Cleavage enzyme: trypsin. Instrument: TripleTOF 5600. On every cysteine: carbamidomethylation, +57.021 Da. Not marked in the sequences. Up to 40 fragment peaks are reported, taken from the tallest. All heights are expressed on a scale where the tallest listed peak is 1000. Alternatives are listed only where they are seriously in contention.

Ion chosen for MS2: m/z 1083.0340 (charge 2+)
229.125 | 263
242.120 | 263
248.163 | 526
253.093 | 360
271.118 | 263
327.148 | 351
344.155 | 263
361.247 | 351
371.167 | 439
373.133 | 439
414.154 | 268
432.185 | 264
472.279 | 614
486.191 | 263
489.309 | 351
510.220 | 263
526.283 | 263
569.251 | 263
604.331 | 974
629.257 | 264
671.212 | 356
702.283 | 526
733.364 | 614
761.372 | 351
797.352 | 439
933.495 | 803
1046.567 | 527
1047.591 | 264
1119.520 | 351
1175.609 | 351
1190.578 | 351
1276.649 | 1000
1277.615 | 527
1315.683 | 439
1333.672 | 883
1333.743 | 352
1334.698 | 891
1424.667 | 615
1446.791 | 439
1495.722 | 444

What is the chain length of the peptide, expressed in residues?
Peptide length = 19 residues.

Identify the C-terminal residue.
Lysine, symbol K.

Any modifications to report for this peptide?
None to report.

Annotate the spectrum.
y2+ 248.163
y3+ 361.247
y4+ 489.309
y5+ 604.331
y6+ 733.364
y8+ 933.495
y9+ 1046.567
y10+ 1175.609
y11+ 1276.649
y12+ 1333.672
y13+ 1446.791
y4-NH3+ 472.279
y12-H2O+ 1315.683
b3-H2O+ 371.167
b4-H2O+ 486.191
b6-NH3+ 702.283
int. EDQ 373.133

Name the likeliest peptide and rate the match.
1) WTTDNTLGTEITVEDQITK: 0.99

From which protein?
Sphingomyelin synthase-related protein 1 (GSONMT00048124001, A0A060XJZ3), residues 563 to 581; number of other genes with the same peptide: 5.

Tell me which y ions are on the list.
y2, y3, y4, y5, y6, y8, y9, y10, y11, y12 and y13.